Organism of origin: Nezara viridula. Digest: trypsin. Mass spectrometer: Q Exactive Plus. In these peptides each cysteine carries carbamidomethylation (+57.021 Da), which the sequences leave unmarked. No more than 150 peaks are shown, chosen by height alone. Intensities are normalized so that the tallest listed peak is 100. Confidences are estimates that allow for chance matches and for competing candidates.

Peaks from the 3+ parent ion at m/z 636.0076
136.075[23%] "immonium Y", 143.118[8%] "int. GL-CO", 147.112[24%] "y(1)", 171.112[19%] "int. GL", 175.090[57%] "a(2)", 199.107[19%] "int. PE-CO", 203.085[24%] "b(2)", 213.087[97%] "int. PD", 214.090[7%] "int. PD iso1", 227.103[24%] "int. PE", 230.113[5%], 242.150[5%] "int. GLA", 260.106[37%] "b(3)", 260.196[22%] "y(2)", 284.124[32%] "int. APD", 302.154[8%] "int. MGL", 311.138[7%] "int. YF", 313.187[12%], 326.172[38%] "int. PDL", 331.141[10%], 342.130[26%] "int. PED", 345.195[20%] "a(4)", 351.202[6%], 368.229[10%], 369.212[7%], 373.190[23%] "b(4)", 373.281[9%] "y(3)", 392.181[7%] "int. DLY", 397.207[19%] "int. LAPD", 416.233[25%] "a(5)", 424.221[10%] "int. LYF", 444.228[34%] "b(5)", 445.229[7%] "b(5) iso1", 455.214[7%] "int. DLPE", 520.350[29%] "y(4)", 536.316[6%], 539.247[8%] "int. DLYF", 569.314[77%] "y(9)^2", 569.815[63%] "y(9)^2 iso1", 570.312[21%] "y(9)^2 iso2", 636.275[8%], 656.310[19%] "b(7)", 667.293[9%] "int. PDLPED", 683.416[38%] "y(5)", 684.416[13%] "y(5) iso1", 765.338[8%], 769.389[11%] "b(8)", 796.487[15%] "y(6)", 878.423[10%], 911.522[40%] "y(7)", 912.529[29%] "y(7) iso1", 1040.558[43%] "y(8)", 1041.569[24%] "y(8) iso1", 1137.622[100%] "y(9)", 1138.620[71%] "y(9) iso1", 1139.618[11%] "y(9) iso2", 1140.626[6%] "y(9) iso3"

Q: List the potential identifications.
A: AMGLAPDLPEDLYFLIK (near certain, 99%)